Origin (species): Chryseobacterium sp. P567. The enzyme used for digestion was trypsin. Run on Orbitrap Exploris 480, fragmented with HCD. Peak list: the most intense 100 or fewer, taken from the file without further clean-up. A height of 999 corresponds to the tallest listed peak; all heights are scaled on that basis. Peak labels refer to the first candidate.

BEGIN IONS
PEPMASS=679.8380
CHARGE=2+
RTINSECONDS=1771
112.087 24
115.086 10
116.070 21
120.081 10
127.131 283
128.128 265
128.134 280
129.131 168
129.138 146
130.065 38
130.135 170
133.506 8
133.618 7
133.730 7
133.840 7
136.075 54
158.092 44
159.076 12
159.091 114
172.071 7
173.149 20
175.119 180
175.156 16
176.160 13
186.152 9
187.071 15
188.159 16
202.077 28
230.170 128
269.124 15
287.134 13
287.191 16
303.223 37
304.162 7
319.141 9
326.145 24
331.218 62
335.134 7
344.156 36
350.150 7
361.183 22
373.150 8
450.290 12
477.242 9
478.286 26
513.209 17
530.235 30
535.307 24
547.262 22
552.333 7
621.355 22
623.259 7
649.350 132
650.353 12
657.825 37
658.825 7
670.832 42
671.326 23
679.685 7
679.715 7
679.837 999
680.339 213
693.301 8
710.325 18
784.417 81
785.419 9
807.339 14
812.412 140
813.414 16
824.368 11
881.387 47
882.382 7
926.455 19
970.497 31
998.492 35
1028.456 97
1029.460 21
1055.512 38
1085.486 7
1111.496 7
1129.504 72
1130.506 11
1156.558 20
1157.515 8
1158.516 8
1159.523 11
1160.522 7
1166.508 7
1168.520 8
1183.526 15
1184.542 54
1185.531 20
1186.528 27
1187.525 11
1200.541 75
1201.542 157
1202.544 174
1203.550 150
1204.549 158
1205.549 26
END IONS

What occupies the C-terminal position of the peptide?
Arginine, i.e. R.

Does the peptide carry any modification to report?
Yes, the following: a TMT 6/10/11-plex tag on the N-terminus.

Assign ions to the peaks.
| m/z | ion |
|---|---|
| 112.087 | imm. R-NH3 |
| 120.081 | imm. F |
| 127.131 | reporter |
| 128.128 | reporter |
| 128.134 | reporter |
| 129.131 | reporter |
| 129.138 | reporter |
| 130.135 | reporter |
| 136.075 | imm. Y |
| 158.092 | y1-NH3 |
| 159.076 | internal-GE-CO |
| 159.091 | imm. W |
| 172.071 | internal-GN |
| 175.119 | y1 |
| 187.071 | internal-GE |
| 230.170 | intact tag |
| 287.134 | y2-NH3 |
| 303.223 | a1 |
| 304.162 | y2 |
| 319.141 | internal-FGN |
| 331.218 | b1 |
| 335.134 | internal-GNY |
| 344.156 | y3-NH3 |
| 350.150 | internal-YW |
| 361.183 | y3 |
| 373.150 | internal-WGE |
| 450.290 | a2 |
| 478.286 | b2 |
| 530.235 | y4-NH3 |
| 535.307 | b3 |
| 547.262 | y4 |
| 621.355 | a4 |
| 649.350 | b4 |
| 650.353 | b4 M+1 |
| 670.832 | precursor-H2O^2+ |
| 679.837 | precursor^2+ |
| 680.339 | precursor^2+ M+1 |
| 693.301 | y5-NH3 |
| 710.325 | y5 |
| 784.417 | a5 |
| 785.419 | a5 M+1 |
| 807.339 | y6-NH3 |
| 812.412 | b5 |
| 813.414 | b5 M+1 |
| 824.368 | y6 |
| 881.387 | y7 |
| 970.497 | a6 |
| 998.492 | b6 |
| 1028.456 | y8 |
| 1029.460 | y8 M+1 |
| 1055.512 | b7 |

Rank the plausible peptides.
(tmt)-TFGNYWGER
P(correct): 99%
Lower-ranked matches: none found